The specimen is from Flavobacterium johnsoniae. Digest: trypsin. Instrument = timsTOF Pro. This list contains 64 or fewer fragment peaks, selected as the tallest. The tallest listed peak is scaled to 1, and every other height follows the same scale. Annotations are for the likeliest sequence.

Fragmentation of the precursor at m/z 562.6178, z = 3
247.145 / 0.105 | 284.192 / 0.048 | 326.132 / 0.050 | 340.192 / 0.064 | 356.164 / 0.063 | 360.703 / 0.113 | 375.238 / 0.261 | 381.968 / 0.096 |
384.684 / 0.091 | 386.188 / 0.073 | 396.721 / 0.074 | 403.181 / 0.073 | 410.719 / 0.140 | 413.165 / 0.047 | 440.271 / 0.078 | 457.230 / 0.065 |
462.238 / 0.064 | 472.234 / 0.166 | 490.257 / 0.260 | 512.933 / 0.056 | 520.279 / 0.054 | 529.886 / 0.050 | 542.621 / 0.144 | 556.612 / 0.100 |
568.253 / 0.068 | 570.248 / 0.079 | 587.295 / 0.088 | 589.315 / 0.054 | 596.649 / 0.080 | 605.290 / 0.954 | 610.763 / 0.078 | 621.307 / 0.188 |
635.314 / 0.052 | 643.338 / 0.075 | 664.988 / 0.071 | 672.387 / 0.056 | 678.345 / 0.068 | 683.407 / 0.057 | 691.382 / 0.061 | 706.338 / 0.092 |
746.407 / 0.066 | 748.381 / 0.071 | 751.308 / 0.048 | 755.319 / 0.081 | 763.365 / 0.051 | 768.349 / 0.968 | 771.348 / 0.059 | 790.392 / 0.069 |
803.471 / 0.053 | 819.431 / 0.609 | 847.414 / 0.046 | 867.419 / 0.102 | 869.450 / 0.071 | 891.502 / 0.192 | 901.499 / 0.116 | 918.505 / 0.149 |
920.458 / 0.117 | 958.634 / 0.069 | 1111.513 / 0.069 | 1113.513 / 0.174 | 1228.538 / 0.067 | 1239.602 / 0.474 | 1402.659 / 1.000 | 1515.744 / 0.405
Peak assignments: 375.238 (y_3 +SIR), 490.257 (y_4 +D), 605.290 (y_5 +D), 768.349 (y_6 +Y), 384.684 (y_6^2), 867.419 (y_7 +V), 1111.513 (y_9 +DE), 1239.602 (y_10 +K), 1402.659 (y_11 +Y), 1515.744 (y_12 +L), 284.192 (b_3 +GLL), 819.431 (b_7), 918.505 (b_8 +V), 672.387 (b_6-18), 556.612 (p-18^3), 520.279 (int LYKD)
Suggested sequence: GLLYKDEVYDDSIR
Estimated probability: 99%
Not ruled out: none
Mods: none
Chemical formula: C75H116N18O26
Intensity explained: 58%
Bonds covered: 9 of 13
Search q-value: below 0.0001
Source protein: S1 motif domain-containing protein (SAMN05444388_11572, A0A1M5V0R8)
Location: 176-189
Protein's organism: Flavobacterium johnsoniae
Observed mass: 1684.832 Da